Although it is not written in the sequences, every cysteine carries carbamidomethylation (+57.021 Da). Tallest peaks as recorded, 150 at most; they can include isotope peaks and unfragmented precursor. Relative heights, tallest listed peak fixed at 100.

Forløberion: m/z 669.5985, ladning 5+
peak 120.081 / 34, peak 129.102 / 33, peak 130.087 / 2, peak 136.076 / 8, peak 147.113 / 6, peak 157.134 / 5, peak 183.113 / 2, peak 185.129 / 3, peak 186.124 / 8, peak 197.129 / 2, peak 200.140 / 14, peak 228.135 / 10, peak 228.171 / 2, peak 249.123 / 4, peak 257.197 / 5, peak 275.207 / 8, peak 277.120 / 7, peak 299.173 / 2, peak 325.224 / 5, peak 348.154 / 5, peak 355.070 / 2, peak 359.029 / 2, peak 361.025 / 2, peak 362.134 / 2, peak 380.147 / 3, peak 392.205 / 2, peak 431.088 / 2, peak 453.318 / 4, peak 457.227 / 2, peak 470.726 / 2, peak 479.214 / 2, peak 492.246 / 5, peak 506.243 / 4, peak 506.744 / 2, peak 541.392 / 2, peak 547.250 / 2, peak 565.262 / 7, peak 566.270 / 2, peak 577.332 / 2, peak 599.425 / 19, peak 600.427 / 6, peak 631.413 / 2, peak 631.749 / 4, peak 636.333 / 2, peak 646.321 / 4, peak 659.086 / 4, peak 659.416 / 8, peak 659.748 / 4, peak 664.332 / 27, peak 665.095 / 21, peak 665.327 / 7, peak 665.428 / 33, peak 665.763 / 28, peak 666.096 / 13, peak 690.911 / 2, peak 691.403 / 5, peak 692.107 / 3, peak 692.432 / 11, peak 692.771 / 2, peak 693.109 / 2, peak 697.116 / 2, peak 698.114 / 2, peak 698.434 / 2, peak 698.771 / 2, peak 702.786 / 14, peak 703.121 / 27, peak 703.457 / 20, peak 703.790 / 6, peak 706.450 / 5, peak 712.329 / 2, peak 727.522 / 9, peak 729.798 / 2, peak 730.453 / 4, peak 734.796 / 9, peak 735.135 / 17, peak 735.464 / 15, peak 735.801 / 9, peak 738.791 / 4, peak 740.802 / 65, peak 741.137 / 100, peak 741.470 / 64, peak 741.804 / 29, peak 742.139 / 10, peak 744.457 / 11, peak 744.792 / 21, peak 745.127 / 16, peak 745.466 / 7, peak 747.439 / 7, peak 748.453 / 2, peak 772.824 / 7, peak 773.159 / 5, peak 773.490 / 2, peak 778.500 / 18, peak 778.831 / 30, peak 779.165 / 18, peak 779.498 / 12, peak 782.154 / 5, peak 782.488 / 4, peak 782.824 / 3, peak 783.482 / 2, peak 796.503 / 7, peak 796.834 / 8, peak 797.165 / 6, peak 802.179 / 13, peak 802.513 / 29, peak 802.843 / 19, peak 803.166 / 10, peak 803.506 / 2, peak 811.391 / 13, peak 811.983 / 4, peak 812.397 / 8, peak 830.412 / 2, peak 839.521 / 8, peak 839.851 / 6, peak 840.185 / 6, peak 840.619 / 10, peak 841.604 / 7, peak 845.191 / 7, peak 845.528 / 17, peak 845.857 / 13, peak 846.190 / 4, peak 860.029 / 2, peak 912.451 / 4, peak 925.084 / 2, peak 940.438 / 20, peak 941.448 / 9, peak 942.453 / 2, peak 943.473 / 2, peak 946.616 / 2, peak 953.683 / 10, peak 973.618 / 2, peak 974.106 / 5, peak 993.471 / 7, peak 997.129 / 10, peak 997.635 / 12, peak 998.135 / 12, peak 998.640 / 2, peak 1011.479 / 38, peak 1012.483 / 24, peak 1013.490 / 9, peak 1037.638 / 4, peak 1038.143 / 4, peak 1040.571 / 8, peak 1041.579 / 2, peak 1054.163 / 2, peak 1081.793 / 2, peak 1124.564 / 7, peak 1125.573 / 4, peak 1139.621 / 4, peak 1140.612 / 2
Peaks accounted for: 147.113 is y1; 275.207 is y2; 599.425 is y5; 727.522 is y6; 953.683 is y8; 1081.793 is y9; 541.392 is y9++; 946.616 is y16++; 631.413 is y16+++; 997.129 is y17++; 665.095 is y17+++; 702.786 is y18+++; 740.802 is y19+++; 778.500 is y20+++; 802.179 is y21+++; 845.191 is y22+++; 186.124 is b2; 565.262 is b5; 664.332 is b6; 811.391 is b7; 940.438 is b8; 470.726 is b8++; 1011.479 is b9; 506.243 is b9++; 1124.564 is b10; 129.102 is y1-H2O; 130.087 is y1-NH3; 257.197 is y2-H2O; 547.250 is b5-H2O; 646.321 is b6-H2O; 993.471 is b9-H2O; 636.333 is a6; 912.451 is a8; 157.134 is int(AI-CO); 185.129 is int(AI); 197.129 is int(PV); 200.140 is int(IN-CO); 228.135 is int(IN); 228.171 is int(VK); 249.123 is int(FE-CO); 277.120 is int(FE); 299.173 is int(AIN); 325.224 is int(KPV); 348.154 is int(FEA); 362.134 is int(YSE-H2O); 380.147 is int(YSE); 453.318 is int(KPVK); 479.214 is int(YSEV); 120.081 is imm(F); 136.076 is imm(Y); 506.744 is b9++ 13C; 566.270 is b5 13C; 600.427 is y5 13C; 631.749 is y16+++ 13C; 665.428 is y17+++ 13C; 665.763 is y17+++ 13C2; 666.096 is y17+++ 13C3; 703.121 is y18+++ 13C; 703.457 is y18+++ 13C2; 703.790 is y18+++ 13C3; 741.137 is y19+++ 13C; 741.470 is y19+++ 13C2; 741.804 is y19+++ 13C3; 778.831 is y20+++ 13C; 779.165 is y20+++ 13C2; 779.498 is y20+++ 13C3; 802.513 is y21+++ 13C; 802.843 is y21+++ 13C2; 812.397 is b7 13C; 845.528 is y22+++ 13C; 845.857 is y22+++ 13C2; 846.190 is y22+++ 13C3; 941.448 is b8 13C; 942.453 is b8 13C2; 997.635 is y17++ 13C; 998.135 is y17++ 13C2; 998.640 is y17++ 13C3; 1012.483 is b9 13C; 1013.490 is b9 13C2; 1125.573 is b10 13C
Plausible peptides: {"GKYSEVFEAINITNNERVVVKILKPVKKK": 0.99}
Calculated monoisotopic mass: 3342.9391 Da
Mass error: +5.1 ppm
Intensity explained: 75%
Bonds covered: 16 of 28

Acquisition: Material from Homo sapiens was analysed. Protein digestion was performed with trypsin. Ion dissociation was performed by HCD.